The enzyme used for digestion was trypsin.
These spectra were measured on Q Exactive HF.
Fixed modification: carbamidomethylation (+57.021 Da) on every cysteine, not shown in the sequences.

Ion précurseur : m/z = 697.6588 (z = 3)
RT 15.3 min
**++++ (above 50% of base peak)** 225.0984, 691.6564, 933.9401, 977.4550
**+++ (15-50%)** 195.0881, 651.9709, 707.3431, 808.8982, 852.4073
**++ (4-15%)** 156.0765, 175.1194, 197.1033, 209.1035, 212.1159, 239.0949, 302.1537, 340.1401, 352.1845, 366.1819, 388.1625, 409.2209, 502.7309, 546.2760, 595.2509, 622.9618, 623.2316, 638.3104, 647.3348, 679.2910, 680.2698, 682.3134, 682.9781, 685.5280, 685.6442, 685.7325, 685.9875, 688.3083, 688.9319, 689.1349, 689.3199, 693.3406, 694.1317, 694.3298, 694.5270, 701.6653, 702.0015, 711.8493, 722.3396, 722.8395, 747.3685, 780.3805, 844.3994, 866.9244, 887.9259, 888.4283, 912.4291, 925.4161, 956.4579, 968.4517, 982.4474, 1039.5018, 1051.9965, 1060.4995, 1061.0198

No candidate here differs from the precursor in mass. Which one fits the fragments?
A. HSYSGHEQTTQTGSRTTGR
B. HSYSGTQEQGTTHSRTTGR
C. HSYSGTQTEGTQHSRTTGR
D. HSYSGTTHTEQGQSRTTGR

A
Matched b and y ions by option: 11 for A, 8 for B, 8 for C and 8 for D.

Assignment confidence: 99%
Fragment assignments: {"y1": 175.1194, "int GH": 195.0881, "a2": 197.1033, "b2": 225.0984, "b3": 388.1625, "y8-H2O++": 409.2209, "y17+++": 622.9618, "y12++": 647.3348, "y18+++": 651.9709, "b12++": 679.2910, "parent-H2O+++": 691.6564, "y13++": 711.8493, "y14++": 780.3805, "y15++": 808.8982, "y16++": 852.4073, "y17-NH3++": 925.4161, "y17++": 933.9401, "y18-H2O++": 968.4517, "y18++": 977.4550}